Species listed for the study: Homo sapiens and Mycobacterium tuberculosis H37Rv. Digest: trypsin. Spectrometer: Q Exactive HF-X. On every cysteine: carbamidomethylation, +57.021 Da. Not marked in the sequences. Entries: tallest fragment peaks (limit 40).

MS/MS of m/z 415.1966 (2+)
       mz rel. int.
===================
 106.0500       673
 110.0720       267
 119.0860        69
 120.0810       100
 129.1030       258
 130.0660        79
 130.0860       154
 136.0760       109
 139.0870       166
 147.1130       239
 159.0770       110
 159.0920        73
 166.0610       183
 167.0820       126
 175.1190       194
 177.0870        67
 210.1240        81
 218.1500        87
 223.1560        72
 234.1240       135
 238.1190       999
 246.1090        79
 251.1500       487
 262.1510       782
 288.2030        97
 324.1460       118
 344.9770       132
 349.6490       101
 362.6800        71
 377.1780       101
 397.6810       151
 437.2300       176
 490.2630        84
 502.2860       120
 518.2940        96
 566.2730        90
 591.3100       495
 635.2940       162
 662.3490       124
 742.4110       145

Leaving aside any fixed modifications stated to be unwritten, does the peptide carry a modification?
Modifications to report: none.

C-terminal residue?
S, serine.

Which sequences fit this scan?
IHWESAS (99%)

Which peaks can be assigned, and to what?
* 106.05 = y(1)
* 251.15 = b(2)
* 110.07 = imm H
* 437.23 = b(3)
* 635.29 = b(5)-18
* 159.08 = y(2)-18
* 349.65 = y(6)-18^2
* 566.27 = b(4)
* 246.11 = y(3)-18
* 159.09 = imm W
* 223.16 = a(2)
* 177.09 = y(2)

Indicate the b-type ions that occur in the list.
b2, b3 and b4.

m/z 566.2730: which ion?
mz=566.2730; ion=b(4); description=the first 4 residues (IHWE), charge 1+